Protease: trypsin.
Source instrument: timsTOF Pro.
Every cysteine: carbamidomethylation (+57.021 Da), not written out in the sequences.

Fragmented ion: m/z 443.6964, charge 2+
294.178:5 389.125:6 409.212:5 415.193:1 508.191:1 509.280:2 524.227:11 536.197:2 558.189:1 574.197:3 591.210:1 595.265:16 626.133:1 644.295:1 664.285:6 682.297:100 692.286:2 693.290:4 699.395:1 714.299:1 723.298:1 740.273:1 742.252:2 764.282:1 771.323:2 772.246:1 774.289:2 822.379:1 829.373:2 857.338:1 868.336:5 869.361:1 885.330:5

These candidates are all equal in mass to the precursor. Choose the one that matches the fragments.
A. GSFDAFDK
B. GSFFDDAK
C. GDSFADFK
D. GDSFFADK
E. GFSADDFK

The answer is E. b and y ions that find a matching peak: 4 for A, 3 for B, 4 for C, 2 for D and 7 for E.

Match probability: 0.99
Ions assigned:
294.178 → y2
389.125 → internal SADD
409.212 → y3
415.193 → y7^2
524.227 → y4
595.265 → y5
664.285 → y6-18
682.297 → y6
740.273 → b7
829.373 → y7